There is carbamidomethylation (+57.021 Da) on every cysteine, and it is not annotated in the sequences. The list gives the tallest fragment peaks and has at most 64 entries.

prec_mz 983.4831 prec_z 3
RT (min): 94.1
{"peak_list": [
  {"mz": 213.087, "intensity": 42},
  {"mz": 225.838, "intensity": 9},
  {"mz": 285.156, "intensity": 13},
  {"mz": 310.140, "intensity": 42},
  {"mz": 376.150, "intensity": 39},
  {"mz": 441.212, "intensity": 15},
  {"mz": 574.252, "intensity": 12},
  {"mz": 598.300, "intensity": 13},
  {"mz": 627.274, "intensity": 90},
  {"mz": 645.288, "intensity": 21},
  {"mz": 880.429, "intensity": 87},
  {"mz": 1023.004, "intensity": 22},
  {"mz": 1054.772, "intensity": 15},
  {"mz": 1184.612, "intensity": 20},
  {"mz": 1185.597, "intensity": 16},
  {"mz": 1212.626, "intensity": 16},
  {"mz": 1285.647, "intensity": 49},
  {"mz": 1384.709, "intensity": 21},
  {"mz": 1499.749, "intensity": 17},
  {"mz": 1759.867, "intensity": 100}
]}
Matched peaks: 598.300 [y4]; 1184.612 [y9]; 1285.647 [y10]; 1384.709 [y11]; 1499.749 [y12]; 1759.867 [y14]; 880.429 [y14++]; 213.087 [b2]; 310.140 [b3]; 574.252 [b5]; 645.288 [b6]; 627.274 [b6-H2O]; 285.156 [internal-LGN]; 376.150 [internal-PYD]
Best hit: (+27.99)-SPPYTAFLGNLPYDVTEESIKEFFR
Estimated probability: 0.40
Also possible: n/a
Measured neutral mass: 2947.427 Da

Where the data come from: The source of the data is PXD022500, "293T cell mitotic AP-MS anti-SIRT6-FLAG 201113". Taxonomy: Homo sapiens. Experimental condition: strain: HEK293T; material: cells; treatment: paclitaxel (mitotic arrest); time: mitosis; medium: DMEM with 10% fetal bovine serum; extract: anti-FLAG immunoprecipitation, in-gel digest. The protease used was trypsin. Data were collected with HCD fragmentation on Q Exactive HF.